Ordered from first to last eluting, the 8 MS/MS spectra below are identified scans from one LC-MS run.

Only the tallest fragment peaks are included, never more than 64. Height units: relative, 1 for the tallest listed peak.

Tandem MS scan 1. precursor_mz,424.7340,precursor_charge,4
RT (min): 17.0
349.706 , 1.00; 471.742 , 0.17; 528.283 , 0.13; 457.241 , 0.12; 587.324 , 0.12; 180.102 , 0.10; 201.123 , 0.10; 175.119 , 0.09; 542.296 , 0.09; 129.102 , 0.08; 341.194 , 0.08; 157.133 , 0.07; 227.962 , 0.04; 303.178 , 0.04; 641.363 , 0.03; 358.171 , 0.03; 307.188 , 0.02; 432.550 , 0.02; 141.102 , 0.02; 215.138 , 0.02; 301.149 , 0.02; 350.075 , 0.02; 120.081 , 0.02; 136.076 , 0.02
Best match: AIKGDGVIEDPGVNRR, 90%
Bond coverage: 6 of 15
Measured neutral mass: 1694.907 Da
Order taken from the database: A1-G6, E9-D10, G12-R15
Annotated peaks: 349.706: y6++ | 471.742: y8++ | 528.283: y9++ | 201.123: y5+++ | 175.119: y1+ | 542.296: b6+ | 341.194: y6-NH3++ | 157.133: a2+ | 641.363: b7+ | 358.171: KGDG internal | 301.149: KGD internal

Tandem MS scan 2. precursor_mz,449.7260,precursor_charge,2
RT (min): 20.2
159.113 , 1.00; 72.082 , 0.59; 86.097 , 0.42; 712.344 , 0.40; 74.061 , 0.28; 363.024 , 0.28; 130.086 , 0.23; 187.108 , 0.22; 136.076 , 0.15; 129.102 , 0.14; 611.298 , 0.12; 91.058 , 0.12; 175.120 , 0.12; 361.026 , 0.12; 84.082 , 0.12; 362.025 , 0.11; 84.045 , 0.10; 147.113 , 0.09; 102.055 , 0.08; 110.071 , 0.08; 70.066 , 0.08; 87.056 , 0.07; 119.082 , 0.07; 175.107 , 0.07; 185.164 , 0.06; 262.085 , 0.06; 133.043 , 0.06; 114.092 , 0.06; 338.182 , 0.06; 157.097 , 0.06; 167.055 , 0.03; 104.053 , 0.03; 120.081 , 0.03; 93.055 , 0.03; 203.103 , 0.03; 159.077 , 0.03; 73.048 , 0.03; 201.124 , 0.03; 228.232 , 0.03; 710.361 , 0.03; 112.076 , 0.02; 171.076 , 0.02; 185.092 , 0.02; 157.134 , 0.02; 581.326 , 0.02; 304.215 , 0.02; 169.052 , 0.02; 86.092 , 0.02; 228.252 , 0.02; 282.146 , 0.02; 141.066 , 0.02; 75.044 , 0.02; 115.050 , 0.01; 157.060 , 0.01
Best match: SVTC(+57.02)LYR, 85%
Bond coverage: 4 of 6
Measured neutral mass: 897.437 Da
Order taken from the database: S1-V2, C4-L5
Annotated peaks: 159.113: a2+ | 72.082: V immonium | 86.097: L/I immonium | 712.344: y5+ | 74.061: T immonium | 187.108: b2+ | 136.076: Y immonium | 611.298: y4+ | 175.120: y1+ | 262.085: TC(+57.02) internal | 133.043: C(cam) immonium | 338.182: y2+ | 201.124: VT internal

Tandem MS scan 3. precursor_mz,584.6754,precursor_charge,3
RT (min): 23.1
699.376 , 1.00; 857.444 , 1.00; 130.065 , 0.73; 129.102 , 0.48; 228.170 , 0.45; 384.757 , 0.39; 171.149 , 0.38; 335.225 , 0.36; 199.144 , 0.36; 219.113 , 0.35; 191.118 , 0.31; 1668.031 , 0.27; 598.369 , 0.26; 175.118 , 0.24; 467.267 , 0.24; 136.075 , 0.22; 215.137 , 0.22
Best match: RVDKVVVVSAPAEVQR, 90%
Bond coverage: 4 of 15
Measured neutral mass: 1751.004 Da
Order taken from the database: R1-V5, S9-A10, P11-Q15
Annotated peaks: 699.376: y6+ | 857.444: y8+ | 598.369: b5+ | 175.118: y1+

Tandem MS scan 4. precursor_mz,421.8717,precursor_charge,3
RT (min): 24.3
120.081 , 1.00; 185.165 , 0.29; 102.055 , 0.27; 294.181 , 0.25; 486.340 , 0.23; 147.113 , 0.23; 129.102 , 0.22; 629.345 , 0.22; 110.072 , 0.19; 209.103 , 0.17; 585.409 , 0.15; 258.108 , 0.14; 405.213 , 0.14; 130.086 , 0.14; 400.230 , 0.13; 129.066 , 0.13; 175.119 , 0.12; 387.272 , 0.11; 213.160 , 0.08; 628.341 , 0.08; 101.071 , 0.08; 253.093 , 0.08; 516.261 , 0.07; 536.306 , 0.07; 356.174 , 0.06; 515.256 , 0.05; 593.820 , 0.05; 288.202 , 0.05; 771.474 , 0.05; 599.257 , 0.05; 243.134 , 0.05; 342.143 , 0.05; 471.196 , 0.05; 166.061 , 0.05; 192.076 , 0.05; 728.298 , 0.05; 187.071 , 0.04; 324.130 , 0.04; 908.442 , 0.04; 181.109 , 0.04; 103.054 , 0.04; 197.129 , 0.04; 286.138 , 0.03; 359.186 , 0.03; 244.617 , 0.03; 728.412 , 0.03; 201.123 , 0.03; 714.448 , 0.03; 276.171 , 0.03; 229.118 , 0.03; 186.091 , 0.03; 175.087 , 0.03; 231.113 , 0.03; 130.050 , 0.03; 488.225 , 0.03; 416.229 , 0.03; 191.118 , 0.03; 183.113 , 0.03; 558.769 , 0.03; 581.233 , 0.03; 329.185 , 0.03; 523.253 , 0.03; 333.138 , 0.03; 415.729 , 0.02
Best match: FAHDQELEFK, 99%
Bond coverage: 8 of 9
Measured neutral mass: 1262.593 Da
Order taken from the database: L7-E8
Annotated peaks: 120.081: F immonium | 102.055: E immonium | 294.181: y2+ | 147.113: y1+ | 129.102: y1-H2O+ | 110.072: H immonium | 405.213: y3-H2O+ | 130.086: y1-NH3+ | 101.071: Q immonium | 536.306: y4+ | 356.174: b3+ | 599.257: b5+ | 471.196: b4+ | 728.298: b6+ | 324.130: AHD internal | 908.442: y7+ | 276.171: y2-H2O+ | 191.118: a2+ | 558.769: y9++ | 523.253: y8++

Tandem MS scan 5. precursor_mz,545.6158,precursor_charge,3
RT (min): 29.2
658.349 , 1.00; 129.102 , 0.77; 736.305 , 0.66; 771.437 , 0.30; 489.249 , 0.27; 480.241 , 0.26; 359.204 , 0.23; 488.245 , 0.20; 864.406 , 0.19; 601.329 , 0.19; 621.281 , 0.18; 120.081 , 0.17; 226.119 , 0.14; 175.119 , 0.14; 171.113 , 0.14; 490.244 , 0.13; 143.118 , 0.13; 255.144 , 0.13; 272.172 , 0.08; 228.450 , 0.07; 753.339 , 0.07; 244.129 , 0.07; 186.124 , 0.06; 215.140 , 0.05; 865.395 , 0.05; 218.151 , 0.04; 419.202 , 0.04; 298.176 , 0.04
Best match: FRDAMDKLGLESPR, 99%
Bond coverage: 11 of 13
Measured neutral mass: 1633.826 Da
Order taken from the database: F1-D3
Annotated peaks: 658.349: y6+ | 736.305: b6+ | 771.437: y7+ | 489.249: b8++ | 480.241: b8-H2O++ | 359.204: y3+ | 488.245: y4+ | 864.406: b7+ | 601.329: y5+ | 621.281: b5+ | 120.081: F immonium | 175.119: y1+ | 171.113: LG internal | 490.244: b4+ | 143.118: LG-CO internal | 255.144: y2-NH3+ | 272.172: y2+ | 244.129: DK internal | 419.202: b3+

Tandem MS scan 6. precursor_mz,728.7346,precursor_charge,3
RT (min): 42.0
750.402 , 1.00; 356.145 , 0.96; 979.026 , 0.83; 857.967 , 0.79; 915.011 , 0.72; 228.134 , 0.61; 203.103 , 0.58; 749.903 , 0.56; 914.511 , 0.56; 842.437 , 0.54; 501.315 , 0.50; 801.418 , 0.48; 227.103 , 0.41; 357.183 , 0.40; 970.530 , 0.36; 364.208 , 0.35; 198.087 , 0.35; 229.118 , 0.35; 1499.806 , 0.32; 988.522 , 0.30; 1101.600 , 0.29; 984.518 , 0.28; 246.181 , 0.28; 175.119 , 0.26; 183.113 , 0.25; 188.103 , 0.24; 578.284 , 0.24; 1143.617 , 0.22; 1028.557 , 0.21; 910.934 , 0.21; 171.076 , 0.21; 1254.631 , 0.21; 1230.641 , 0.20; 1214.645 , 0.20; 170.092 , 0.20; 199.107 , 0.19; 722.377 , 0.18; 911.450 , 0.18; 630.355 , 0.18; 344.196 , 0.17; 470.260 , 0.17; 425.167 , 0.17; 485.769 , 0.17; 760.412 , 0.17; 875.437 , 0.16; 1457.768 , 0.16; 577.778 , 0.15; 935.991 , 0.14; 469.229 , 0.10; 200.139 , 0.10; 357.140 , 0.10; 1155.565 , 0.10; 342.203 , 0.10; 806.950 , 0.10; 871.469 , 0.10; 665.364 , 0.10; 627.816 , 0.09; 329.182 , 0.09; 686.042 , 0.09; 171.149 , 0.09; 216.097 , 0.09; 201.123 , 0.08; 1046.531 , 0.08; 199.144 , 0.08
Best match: GAVEIIFRQEAKDPEALAAR, 90%
Bond coverage: 12 of 19
Measured neutral mass: 2183.182 Da
Order taken from the database: G1-A2, F7-E10, A16-A19
Annotated peaks: 979.026: y17++ | 857.967: y15++ | 915.011: y16++ iso1 | 228.134: b3+ | 914.511: y16++ | 842.437: y8+ | 501.315: y5+ | 801.418: y14++ | 357.183: b4+ | 970.530: y9+ | 364.208: y7++ | 175.119: y1+ | 1143.617: b10+ | 1028.557: y18++ | 1214.645: b11+ | 630.355: y6+ | 470.260: b5+ | 485.769: y9++ | 1457.768: b13+ | 200.139: a3+ | 342.203: VEI internal | 329.182: a4+ | 686.042: y18+++

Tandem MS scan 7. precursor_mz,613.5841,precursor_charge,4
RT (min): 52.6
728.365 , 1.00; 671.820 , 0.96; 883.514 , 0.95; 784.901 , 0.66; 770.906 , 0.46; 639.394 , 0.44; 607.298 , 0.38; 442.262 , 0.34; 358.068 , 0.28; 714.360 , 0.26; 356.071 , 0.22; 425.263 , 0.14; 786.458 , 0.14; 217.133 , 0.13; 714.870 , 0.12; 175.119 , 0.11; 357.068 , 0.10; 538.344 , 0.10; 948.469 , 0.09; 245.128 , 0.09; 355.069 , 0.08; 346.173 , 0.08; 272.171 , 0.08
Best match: SRGGASTERPVDELLPFTLIHR, 90%
Bond coverage: 9 of 21
Measured neutral mass: 2450.307 Da
Order taken from the database: S1-D12, I20-H21
Annotated peaks: 728.365: b14++ | 671.820: b13++ | 883.514: y7+ | 784.901: b15++ | 639.394: y5+ | 607.298: b12++ | 442.262: y7++ | 425.263: y3+ | 786.458: y6+ | 217.133: PF-CO internal | 175.119: y1+ | 538.344: y4+ | 245.128: PF internal

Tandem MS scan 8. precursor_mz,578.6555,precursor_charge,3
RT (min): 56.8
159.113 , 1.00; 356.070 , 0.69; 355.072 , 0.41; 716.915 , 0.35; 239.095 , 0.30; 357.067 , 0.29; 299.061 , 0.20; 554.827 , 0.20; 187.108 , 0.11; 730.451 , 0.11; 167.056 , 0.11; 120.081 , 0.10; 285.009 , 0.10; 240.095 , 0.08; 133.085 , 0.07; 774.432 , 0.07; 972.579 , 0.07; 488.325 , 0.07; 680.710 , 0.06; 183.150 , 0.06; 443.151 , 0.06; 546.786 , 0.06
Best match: SVDPLNHLQLELLSR, 90%
Bond coverage: 5 of 14
Measured neutral mass: 1732.945 Da
Order taken from the database: S1-V2, P4-N6, H7-Q9, L10-E11, L12-R15
Annotated peaks: 159.113: a2+ | 716.915: y12++ | 554.827: y9++ | 187.108: b2+ | 730.451: y6+ | 774.432: y13++ | 488.325: y4+

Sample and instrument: The sample was obtained from Caulobacter vibrioides. Sample conditions: strain: NA1000 derivative; material: cells; extract: anti-FLAG co-immunoprecipitation after formaldehyde crosslinking. The protease here was trypsin. The instrument was Q Exactive Plus, and the fragmentation method was HCD.